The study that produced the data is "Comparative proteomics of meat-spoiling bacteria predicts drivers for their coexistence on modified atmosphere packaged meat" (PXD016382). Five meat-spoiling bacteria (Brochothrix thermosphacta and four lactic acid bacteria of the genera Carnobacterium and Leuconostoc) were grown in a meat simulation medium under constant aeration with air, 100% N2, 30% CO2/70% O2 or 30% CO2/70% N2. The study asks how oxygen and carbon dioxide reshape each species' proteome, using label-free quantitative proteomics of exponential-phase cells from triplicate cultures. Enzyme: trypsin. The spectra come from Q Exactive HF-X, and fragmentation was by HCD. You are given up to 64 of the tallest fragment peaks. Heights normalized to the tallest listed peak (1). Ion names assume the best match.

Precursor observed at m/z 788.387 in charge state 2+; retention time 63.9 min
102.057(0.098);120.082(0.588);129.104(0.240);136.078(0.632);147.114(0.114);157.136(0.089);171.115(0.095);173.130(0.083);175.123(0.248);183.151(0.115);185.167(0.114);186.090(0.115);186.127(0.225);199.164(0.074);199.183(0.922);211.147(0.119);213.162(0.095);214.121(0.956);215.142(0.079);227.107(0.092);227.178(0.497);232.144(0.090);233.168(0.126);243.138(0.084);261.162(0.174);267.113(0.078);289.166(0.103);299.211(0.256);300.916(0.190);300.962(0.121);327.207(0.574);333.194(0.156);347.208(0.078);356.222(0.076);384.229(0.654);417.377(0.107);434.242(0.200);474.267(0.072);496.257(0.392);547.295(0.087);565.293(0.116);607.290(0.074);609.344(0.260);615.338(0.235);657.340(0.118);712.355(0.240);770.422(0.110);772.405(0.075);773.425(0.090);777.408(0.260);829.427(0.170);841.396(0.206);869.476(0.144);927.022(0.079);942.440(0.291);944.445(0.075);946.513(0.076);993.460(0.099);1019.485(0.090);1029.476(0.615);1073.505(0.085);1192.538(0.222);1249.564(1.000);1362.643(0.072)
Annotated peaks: y1 = 175.123, y3 = 347.208, y4 = 434.242, y5 = 565.293, y6 = 712.355, y7 = 841.396, y8 = 942.440, y9 = 1029.476, y10 = 1192.538, y11 = 1249.564, y12 = 1362.643, b2 = 214.121, b3 = 327.207, b4 = 384.229, b5 = 547.295, a2 = 186.127, a3 = 299.211, internal IG = 171.115, internal LI-CO = 199.183, internal LI = 227.178, E immonium = 102.057, F immonium = 120.082, Y immonium = 136.078
Top hit: (carb)-GLIGYSTEFMSATR
Confidence: fairly high
Other possibilities: none found
PTMs: carbamylation on the N-terminus | Molecular formula: C68H106N18O23S | Calculated monoisotopic mass: 1574.7399 Da | Cleavages seen: 11 of 13 | Source protein: Large ribosomal subunit assembly factor BipA (typA, A0AB35FWT7) | Protein positions: 451-464 | Protein's organism: Leuconostoc gelidum | Order not fixed by the main ion series: G1-L2, A12-T13